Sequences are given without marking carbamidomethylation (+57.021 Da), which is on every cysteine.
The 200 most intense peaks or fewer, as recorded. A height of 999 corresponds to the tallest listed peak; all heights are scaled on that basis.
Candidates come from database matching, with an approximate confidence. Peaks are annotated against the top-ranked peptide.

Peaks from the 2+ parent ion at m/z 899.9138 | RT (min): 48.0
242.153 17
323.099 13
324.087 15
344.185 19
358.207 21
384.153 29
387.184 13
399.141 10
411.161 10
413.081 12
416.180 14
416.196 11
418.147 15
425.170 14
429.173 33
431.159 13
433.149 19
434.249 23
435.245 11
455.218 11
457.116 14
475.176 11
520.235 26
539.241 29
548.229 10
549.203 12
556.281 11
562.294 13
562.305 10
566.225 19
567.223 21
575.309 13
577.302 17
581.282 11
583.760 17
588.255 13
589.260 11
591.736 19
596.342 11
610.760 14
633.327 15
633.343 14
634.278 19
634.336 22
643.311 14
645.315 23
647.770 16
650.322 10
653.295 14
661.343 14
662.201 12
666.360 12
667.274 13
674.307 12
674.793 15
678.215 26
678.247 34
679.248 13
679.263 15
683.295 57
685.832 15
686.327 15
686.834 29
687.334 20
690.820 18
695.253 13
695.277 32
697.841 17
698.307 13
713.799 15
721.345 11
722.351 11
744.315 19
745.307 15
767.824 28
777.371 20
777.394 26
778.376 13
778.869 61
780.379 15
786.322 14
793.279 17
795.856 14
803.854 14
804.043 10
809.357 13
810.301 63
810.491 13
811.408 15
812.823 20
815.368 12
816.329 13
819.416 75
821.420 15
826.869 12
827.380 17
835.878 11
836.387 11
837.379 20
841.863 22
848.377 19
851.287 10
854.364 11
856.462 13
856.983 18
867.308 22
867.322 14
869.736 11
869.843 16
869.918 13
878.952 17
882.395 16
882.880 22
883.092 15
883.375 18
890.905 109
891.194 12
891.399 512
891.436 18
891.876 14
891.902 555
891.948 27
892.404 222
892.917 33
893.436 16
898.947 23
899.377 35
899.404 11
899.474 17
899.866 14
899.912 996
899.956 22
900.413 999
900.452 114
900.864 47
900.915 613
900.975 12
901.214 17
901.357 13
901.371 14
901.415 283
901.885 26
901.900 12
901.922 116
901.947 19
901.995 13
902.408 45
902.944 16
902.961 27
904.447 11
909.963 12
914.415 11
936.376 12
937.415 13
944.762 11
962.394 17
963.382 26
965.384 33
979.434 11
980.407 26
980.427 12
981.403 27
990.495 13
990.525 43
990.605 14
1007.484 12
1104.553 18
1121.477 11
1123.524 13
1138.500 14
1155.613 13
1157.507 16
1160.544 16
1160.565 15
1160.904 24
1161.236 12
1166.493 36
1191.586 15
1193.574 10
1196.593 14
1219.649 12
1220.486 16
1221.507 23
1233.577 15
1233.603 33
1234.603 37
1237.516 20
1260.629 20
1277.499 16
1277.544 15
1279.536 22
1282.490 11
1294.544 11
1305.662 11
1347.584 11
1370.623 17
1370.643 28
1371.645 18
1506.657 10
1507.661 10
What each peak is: 562.294 y5, 633.327 y6, 819.416 y7, 1104.553 y10, 1233.577 y11, 1370.643 y12, 685.832 y12^2, 721.345 y13^2, 835.878 y15^2, 429.173 b4, 566.225 b5, 695.277 b6, 810.301 b7, 867.308 b8, 980.407 b9, 1166.493 b10, 1237.516 b11, 1294.544 b12, 647.770 b12^2, 683.295 b13^2, 826.869 b15^2, 827.380 y15-NH3^2, 411.161 b4-H2O, 548.229 b5-H2O, 549.203 b5-NH3, 678.247 b6-NH3, 793.279 b7-NH3, 962.394 b9-H2O, 963.382 b9-NH3, 1220.486 b11-NH3, 610.760 b11-NH3^2, 1277.499 b12-NH3, 1347.584 b13-H2O, 674.793 b13-NH3^2, 767.824 b14-NH3^2, 890.905 p-H2O^2, 891.399 p-NH3^2, 899.912 p^2, 416.196 internal GAWT, 679.248 b6-NH3 13C, 836.387 y15^2 13C, 891.902 p-NH3^2 13C, 892.404 p-NH3^2 13C2, 900.413 p^2 13C, 900.915 p^2 13C2, 981.403 b9 13C, 1371.645 y12 13C
Interpretation: QDNAHEDGIWAGAWTK
Conf.: confident, 99%
Precursor error: +3.3 ppm; Explained intensity: 61%; Cleavages seen: 13 of 15; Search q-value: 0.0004; Neutral mass: 1797.813 Da; Order taken from the database: D2-N3, W14-T15

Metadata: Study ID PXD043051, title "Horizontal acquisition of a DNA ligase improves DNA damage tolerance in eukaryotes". Organism of origin: Adineta vaga. The peptides come from proteins digested with trypsin. Acquisition instrument: timsTOF Pro.